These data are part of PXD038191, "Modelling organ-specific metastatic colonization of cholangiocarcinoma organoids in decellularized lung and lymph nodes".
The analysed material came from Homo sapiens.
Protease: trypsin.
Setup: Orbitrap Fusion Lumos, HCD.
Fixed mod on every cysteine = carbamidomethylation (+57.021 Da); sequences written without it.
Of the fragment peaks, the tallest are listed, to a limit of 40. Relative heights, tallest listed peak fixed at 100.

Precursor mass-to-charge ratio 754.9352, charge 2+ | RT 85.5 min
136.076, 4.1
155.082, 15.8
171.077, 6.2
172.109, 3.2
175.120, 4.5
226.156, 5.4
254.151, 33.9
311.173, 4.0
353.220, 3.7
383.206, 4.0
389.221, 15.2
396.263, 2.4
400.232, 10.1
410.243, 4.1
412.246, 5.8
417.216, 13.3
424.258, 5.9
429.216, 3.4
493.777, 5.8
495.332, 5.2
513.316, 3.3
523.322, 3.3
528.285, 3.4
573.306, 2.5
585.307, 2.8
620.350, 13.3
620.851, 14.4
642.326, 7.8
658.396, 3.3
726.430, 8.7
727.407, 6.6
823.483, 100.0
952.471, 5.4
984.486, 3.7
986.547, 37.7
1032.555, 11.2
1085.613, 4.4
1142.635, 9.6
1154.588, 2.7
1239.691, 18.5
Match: VGLPGVYPGGVLPGAR, 0.99
Chemical formula: C70H113N19O18
Theoretical neutral mass: 1507.8511 Da
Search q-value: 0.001
Species: Homo sapiens
Observed mass: 1507.856 Da
Stretches of unproven order: V1-L3, G9-V11, P13-A15
Annotated peaks: imm(Y) 136.076 | int(PG) 155.082 | y1 175.120 | int(PGV) 254.151 | int(PGGV) 311.173 | y4-NH3 383.206 | a5 396.263 | y4 400.232 | y9 2+ 412.246 | int(PGVY) 417.216 | b5 424.258 | y10 2+ 493.777 | a6 495.332 | y5 513.316 | b6 523.322 | y13 2+ 620.350 | y13 2+ isotope 620.851 | y8 726.430 | y9 823.483 | y10 986.547 | y11 1085.613 | y12 1142.635 | y13 1239.691